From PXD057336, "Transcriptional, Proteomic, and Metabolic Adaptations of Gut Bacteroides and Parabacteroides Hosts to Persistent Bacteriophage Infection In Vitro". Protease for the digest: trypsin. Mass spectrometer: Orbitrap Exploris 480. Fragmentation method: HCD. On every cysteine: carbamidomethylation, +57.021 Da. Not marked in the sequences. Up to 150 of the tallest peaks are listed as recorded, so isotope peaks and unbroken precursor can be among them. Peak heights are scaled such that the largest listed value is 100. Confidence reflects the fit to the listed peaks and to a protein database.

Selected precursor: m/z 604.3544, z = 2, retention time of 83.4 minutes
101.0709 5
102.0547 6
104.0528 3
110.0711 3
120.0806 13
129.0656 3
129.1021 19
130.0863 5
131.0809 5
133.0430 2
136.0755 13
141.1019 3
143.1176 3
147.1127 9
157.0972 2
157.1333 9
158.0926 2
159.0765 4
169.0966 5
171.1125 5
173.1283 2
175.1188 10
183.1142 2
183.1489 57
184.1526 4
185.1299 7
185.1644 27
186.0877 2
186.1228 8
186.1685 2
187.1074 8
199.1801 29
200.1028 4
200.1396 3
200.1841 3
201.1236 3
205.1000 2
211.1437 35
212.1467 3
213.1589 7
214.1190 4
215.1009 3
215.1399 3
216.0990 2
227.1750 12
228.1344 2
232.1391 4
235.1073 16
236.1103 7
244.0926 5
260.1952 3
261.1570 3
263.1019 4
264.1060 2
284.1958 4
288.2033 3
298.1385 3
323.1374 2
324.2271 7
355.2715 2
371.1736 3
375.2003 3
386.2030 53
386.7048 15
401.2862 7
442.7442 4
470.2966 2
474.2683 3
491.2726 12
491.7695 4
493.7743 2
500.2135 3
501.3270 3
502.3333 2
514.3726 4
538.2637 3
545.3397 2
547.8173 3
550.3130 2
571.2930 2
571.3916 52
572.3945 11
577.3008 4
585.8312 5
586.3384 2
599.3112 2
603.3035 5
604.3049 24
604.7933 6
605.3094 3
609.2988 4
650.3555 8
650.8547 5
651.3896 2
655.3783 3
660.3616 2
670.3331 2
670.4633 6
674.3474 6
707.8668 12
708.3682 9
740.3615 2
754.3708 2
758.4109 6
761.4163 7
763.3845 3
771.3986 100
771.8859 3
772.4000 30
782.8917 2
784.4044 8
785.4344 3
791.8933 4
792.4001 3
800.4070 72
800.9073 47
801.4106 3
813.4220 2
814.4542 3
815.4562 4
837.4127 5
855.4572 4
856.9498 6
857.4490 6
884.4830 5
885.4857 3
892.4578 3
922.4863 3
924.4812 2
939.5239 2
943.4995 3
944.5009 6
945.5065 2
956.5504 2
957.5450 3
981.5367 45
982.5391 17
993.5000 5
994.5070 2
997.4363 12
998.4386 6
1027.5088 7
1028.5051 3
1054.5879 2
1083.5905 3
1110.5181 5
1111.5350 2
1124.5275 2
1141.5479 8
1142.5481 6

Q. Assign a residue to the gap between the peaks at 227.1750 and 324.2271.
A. A residue mass of 97.0528, that of proline (P), matches the observed gap of 97.0521.

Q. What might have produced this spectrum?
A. LLPLPAELEGR 0.99

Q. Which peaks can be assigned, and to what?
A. 771.3986 (y_7); 386.2030 (y_7++); 981.5367 (y_9); 772.4000 (y_7 13C); 199.1801 (a_2); 982.5391 (y_9 13C); 386.7048 (y_7++ 13C); 227.1750 (b_2); 491.2726 (y_9++); 175.1188 (y_1); 324.2271 (b_3); 674.3474 (y_6); 102.0547 (immonium E); 884.4830 (y_8); 442.7442 (y_8++); 232.1391 (y_2); 491.7695 (y_9++ 13C); 298.1385 (int PAE); 474.2683 (y_4); 200.1841 (a_2 13C); 885.4857 (y_8 13C); 547.8173 (y_10++); 158.0926 (y_1-NH3); 754.3708 (y_7-NH3)
Apparently also in the isolation window: KLLDQGEAGDNVGLLLR, charge 3, m/z 604.34; its peaks: 288.2033 (y_2); 355.2715 (b_3); 401.2862 (y_3); 470.2966 (b_4); 514.3726 (y_4); 571.3916 (y_5); 655.3783 (b_6); 670.4633 (y_6); 855.4572 (b_8); 956.5504 (y_9); 1027.5088 (b_10); 1141.5479 (b_11)